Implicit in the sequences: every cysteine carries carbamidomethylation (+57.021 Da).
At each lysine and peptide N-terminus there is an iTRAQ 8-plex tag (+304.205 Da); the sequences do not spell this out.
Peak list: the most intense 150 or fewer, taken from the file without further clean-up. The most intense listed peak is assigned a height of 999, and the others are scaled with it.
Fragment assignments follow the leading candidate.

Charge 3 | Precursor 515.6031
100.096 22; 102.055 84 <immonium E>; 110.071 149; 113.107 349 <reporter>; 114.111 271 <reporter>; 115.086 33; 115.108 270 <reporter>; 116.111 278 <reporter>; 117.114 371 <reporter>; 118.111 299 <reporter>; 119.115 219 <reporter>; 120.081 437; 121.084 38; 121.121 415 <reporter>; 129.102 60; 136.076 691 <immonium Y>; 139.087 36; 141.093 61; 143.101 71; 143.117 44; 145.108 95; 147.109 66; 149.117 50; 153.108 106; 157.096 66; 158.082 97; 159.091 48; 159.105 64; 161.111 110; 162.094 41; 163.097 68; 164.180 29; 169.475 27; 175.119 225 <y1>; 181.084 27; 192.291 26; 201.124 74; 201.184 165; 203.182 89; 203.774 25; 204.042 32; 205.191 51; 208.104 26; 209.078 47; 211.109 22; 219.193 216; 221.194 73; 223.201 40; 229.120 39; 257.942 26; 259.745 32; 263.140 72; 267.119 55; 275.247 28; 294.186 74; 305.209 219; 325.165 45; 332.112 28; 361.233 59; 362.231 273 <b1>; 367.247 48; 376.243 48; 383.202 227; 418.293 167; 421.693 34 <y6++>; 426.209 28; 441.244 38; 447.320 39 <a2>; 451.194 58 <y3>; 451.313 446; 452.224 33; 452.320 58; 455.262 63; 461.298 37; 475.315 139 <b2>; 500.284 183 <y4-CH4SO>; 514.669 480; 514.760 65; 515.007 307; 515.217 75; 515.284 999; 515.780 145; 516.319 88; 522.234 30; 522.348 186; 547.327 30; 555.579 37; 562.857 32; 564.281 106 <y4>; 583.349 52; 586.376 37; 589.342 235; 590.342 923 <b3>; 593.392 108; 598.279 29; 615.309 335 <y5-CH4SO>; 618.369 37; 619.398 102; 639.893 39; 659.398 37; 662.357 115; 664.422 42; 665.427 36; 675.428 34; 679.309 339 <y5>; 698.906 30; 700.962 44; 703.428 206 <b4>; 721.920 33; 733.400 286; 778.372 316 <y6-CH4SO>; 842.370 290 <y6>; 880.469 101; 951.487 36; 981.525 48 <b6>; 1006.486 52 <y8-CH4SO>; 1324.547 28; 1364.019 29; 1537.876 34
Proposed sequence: GIDIYDLM[Oxidation]ER
Probability correct: 99%
Theoretical neutral mass: 1543.7859 Da
Precursor mass error: +1.0 ppm
Matched intensity: 44%
Bonds covered: 8 of 9
Protein match: Uncharacterized protein (PTTT1_LOCUS34870, A0A8J9SRC8)
Location: 18-27
Neutral mass: 1543.787 Da
Cleavage: one end was not made by the enzyme
Order not shown by the fragments: M8-E9

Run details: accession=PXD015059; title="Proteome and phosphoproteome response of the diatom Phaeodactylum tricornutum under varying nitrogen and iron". Material from Phaeodactylum tricornutum was analysed. Sample details: material: cells. Proteins were cut into peptides with trypsin. Analysis was carried out on LTQ Orbitrap Velos.